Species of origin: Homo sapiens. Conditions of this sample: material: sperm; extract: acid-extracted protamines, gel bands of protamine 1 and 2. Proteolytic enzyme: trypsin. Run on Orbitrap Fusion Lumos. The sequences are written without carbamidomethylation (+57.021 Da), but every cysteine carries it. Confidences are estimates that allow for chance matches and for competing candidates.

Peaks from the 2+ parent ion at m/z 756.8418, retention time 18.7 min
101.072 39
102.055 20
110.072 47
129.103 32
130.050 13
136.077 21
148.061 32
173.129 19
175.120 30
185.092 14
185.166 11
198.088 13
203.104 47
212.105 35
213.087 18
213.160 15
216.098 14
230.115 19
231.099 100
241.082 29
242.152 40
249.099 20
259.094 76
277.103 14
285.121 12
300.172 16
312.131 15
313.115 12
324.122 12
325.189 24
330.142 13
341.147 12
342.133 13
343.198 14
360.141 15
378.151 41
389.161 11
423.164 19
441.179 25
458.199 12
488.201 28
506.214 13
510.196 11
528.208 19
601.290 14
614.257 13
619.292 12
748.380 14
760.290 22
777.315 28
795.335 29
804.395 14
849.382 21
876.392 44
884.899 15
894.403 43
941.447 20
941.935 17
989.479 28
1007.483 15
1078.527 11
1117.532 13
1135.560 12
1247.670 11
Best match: QGGSQSSYVLQTEE
Assignment confidence: very high
Mods: none; Chemical formula: C62H97N17O27; Monoisotopic mass: 1511.6740 Da; Intensity explained: 70%; Measured neutral mass: 1511.669 Da
Interpreted peaks: int TE (231.099), y2-18 (259.094), int TE-28 (203.104), b9-18 (876.392), b9 (894.403), y3 (378.151), int LQ (242.152), a1 (101.072), int QT-18 (212.105), y1 (148.061), b8 (795.335), y4-18 (488.201), b10-18 (989.479), b8-18 (777.315), b5-17 (441.179), int LQT-18 (325.189), imm Y (136.077), imm E (102.055), b6-17 (528.208), int QT (230.115), int TE-18 (213.087), b10 (1007.483), b4-18 (312.131), int VL (213.160), y3-18 (360.141), int SQ (216.098), y2 (277.103), y5-18 (601.290), int LQT (343.198), b7-18 (614.257), b4 (330.142), b11-18 (1117.532), y4 (506.214), y1-18 (130.050), int SQ-18 (198.088), b5 (458.199), y5 (619.292), b4-17 (313.115), b11 (1135.560), int VL-28 (185.166)